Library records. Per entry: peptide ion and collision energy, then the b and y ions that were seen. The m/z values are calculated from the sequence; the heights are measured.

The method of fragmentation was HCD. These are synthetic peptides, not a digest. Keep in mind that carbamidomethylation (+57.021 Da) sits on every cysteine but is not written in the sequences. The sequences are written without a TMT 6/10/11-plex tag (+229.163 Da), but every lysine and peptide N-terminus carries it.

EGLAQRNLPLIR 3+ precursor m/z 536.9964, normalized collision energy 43
175.119,100 y1
498.340,51 y4
499.783,43 b7^2
529.318,41 b3
556.325,33 b8^2
600.355,27 b4
416.234,25 b2
604.851,21 b9^2
661.393,20 b10^2
442.761,16 b6^2
725.467,16 y6
625.888,14 y11^2
728.414,14 b5
359.213,12 b1
611.424,10 y5
401.287,9 y3
288.203,8 y2
249.674,5 y4^2
717.935,5 b11^2
441.288,3 y7^2
505.317,3 y8^2
597.378,2 y10^2
1250.769,2 y11
540.835,1 y9^2
884.515,1 b6

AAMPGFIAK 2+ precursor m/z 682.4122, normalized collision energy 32
861.540,100 y6
503.285,82 b3
372.244,54 b2
301.207,23 b1
447.313,22 y2
376.276,19 y1
992.580,15 y7
1063.617,15 y8
560.397,12 y3
804.428,12 b6
917.512,11 b7
764.487,8 y5
988.549,8 b8
707.465,6 y4
657.359,5 b5
431.273,3 y6^2
496.794,2 y7^2
600.338,2 b4

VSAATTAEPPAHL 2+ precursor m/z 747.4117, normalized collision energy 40
269.161,100 y2
534.303,85 y5
960.520,76 b8
558.345,66 b4
760.440,52 b6
659.393,51 b5
487.308,48 b3
831.477,45 b7
329.239,41 b1
437.251,31 y4
416.271,30 b2
340.198,8 y3
1057.573,5 b9
1225.663,2 b11
734.383,1 y7

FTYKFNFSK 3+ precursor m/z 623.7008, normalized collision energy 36
746.932,100 y8^2
747.413,94 b8^2
871.488,80 y5
463.308,66 y2
630.363,65 b6^2
377.239,62 b1
724.419,62 y4
610.376,60 y3
499.807,51 b4^2
696.408,45 y7^2
376.276,42 y1
478.286,40 b2
614.876,34 y6^2
573.342,31 b5^2
703.897,31 b7^2
641.350,20 b3
1228.745,8 y6
998.608,7 b4
1259.719,7 b6
1145.676,4 b5

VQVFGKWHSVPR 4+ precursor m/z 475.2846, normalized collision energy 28
458.272,100 y4
559.360,85 b6^2
598.349,54 y8^2
652.400,51 b7^2
457.297,47 b2
556.366,41 b3
480.955,36 b8^3
595.331,31 y5
298.169,30 y5^2
671.883,30 y9^2
509.966,15 b9^3
371.240,13 y3
448.258,12 y9^3
272.172,11 y2
391.209,9 y6^2
329.239,8 b1
399.235,8 y8^3
569.838,7 y7^2
721.417,5 y10^2
175.119,4 y1
523.967,4 y11^3
542.989,4 b10^3
781.410,4 y6
380.228,3 y7^3
575.340,2 b11^3
703.434,2 b4
785.446,2 y11^2
760.456,1 b5

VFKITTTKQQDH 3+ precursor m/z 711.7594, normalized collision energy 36
156.077,100 y1
329.239,35 b1
417.286,29 b3^2
903.020,24 y11^2
473.828,22 b4^2
524.352,21 b5^2
271.104,15 y2
476.307,13 b2
1187.622,10 y8
868.058,9 b9^2
884.479,9 y5
1086.574,9 y7
829.486,6 y10^2
833.565,6 b3
932.087,6 b10^2
1300.706,6 y9
399.162,4 y3
527.221,4 y4
574.876,4 b6^2
625.400,4 b7^2
804.029,4 b8^2
946.649,4 b4
985.526,4 y6

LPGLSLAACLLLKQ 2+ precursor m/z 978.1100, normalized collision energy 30
343.254,100 b1
905.075,56 b13^2
1612.966,56 y13
806.987,44 y13^2
504.334,19 y2
617.418,17 y3
1074.654,17 y7
1145.691,16 y8
1345.807,13 y10
1003.617,12 y6
610.413,10 b4
730.502,10 y4
881.566,10 b7
810.529,8 b6
952.603,8 b8
1258.775,8 y9
1338.802,7 b11
697.445,6 b5
843.586,6 y5
1225.718,6 b10
1451.886,6 b12
1112.634,5 b9
497.328,4 b3
440.307,3 b2
1458.891,2 y11
1515.913,2 y12

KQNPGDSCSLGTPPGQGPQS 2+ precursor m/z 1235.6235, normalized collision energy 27
767.368,100 y8
1042.036,16 b16^2
1703.879,14 b12
1098.631,13 b6
1183.102,9 b19^2
829.530,8 b3
1070.547,7 b17^2
670.315,5 y7
852.443,5 b12^2
925.437,5 y10
868.416,4 y9
331.161,3 y3
388.183,3 y4
1372.616,3 y14
1545.810,3 b10
587.428,2 b1
715.487,2 b2
978.006,2 b15^2
516.241,1 y5
573.263,1 y6
900.969,1 b13^2
1185.663,1 b7
1345.693,1 b8

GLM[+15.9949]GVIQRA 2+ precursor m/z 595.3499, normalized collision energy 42
287.192,100 b1
400.276,66 b2
643.389,49 y6
604.333,36 b4
246.156,31 y2
703.401,29 b5
374.215,22 y3
487.299,19 y4
547.311,14 b3
586.367,10 y5
816.485,7 b6
550.826,3 b8^2
944.544,3 b7
452.258,2 y8^2

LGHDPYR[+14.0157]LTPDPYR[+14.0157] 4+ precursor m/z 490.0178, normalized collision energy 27
326.684,100 b4^2
653.351,99 y10^2
449.251,64 y3
269.171,48 b3^2
503.607,27 b11^3
400.276,20 b2
710.865,20 y11^2
432.914,16 b9^3
648.867,12 b9^2
652.362,12 b4
661.330,10 y5
331.169,9 y5^2
435.903,9 y10^3
754.907,8 b11^2
225.129,7 y3^2
537.335,6 b3
189.135,5 y1
564.278,5 y4
604.825,3 y9^2
343.254,2 b1
352.198,2 y2
519.932,2 y12^3
541.801,1 b7^2

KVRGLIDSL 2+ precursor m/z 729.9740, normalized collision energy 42
620.911,100 b7^2
563.397,15 b6^2
587.428,9 b1
506.855,7 b5^2
664.427,7 b8^2
219.134,6 y2
450.313,6 b4^2
132.102,4 y1
686.497,4 b2
872.520,3 y8
1012.703,3 b5
773.452,2 y7
1240.814,2 b7